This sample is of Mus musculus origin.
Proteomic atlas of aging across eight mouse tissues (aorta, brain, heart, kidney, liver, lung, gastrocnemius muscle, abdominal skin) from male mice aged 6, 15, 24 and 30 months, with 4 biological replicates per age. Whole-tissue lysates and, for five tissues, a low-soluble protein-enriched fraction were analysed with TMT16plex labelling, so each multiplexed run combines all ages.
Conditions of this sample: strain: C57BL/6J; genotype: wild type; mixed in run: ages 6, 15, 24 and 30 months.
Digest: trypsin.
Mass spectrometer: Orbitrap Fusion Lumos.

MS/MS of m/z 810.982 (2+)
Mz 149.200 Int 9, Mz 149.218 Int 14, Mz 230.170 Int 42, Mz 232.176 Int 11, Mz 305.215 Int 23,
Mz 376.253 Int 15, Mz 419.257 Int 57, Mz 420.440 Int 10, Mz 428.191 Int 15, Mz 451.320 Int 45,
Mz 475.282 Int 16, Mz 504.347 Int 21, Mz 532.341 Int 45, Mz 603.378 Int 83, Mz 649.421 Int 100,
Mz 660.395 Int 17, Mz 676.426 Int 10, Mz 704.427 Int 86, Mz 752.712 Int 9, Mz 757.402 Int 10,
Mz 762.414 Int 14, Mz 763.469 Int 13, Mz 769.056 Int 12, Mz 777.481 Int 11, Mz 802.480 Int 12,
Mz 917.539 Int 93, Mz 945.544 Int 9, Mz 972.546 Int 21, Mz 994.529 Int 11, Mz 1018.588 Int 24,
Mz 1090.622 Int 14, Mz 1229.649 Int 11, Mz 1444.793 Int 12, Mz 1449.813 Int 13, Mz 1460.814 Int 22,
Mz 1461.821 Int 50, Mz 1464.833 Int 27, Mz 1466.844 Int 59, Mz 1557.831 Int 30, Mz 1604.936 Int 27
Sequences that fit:
1. (tmtpro)-NLATPGNPTK(tmtpro) | 99%
Formula: C59[13C]14H123N15[15N]4O21
Intensity explained: 54%
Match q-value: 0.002
Source protein: ADP-ribosylhydrolase like 1 (Adprhl1, A0A0N4SVK8)
Protein positions: 1530-1539
Taxon: Mus musculus
Order taken from the database: P5-G6, P8-T9
Annotated peaks: 305.215 [intact tag]; 419.257 [b1]; 451.320 [y1]; 504.347 [a2]; 532.341 [b2]; 603.378 [b3]; 649.421 [y3]; 704.427 [b4]; 763.469 [y4]; 917.539 [y6]; 972.546 [b7]; 1018.588 [y7]